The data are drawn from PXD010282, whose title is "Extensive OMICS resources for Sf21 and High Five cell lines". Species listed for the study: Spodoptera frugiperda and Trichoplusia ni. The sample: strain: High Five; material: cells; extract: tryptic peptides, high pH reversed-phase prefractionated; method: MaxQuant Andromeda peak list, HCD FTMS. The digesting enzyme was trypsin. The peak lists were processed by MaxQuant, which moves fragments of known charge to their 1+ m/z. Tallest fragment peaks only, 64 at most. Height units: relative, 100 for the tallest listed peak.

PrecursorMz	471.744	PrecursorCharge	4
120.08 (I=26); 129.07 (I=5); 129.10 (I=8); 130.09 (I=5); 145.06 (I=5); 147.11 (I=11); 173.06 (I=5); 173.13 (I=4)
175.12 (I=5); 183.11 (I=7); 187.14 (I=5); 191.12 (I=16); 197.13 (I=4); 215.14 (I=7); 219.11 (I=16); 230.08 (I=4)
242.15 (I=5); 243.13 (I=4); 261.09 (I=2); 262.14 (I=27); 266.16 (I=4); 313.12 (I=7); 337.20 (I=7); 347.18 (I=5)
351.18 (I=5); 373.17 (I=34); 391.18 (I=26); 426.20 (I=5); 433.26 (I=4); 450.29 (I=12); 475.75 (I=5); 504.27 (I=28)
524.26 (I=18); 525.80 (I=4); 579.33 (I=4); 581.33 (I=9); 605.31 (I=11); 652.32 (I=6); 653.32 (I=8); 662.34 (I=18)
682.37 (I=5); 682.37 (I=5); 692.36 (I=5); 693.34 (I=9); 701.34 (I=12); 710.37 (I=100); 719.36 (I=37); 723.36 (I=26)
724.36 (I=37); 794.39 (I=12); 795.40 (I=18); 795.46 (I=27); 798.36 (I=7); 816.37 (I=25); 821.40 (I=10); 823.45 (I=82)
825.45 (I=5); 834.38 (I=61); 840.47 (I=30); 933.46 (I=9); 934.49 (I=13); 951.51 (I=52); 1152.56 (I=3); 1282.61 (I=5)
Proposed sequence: KAHIMEIQVN[+0.9840]GGTIEDK
Chance of being right: 0.99
Other possibilities: none found
Molecular formula: C80H134N22O28S | Theoretical neutral mass: 1882.9459 Da | Explained intensity: 71% | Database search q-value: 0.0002 | Measured neutral mass: 1882.947 Da | Residues whose order the peaks leave open: K1-H3
Fragment assignments:
- 129.10: y1-H2O
- 130.09: y1-NH3
- 145.06: internal N[+0.9840]G-CO
- 147.11: y1
- 173.06: internal N[+0.9840]G
- 183.11: b2-NH3
- 187.14: internal TI-CO
- 197.13: internal TI-H2O
- 215.14: internal TI
- 230.08: internal N[+0.9840]GG
- 242.15: internal IQ
- 243.13: internal EI
- 261.09: internal ME
- 262.14: y2
- 337.20: b3
- 347.18: b6-NH3++
- 351.18: y7-H2O++
- 373.17: y3-H2O
- 391.18: y3
- 433.26: b4-NH3
- 450.29: b4
- 504.27: y4
- 525.80: b9++
- 581.33: b5
- 605.31: y5
- 652.32: y12++
- 662.34: y6
- 682.37: a6
- 692.36: b6-H2O
- 693.34: b6-NH3
- 701.34: y7-H2O
- 710.37: b6
- 719.36: y7
- 795.46: a7
- 816.37: y8-H2O
- 823.45: b7
- 834.38: y8
- 933.46: y9
- 934.49: b8-NH3
- 951.51: b8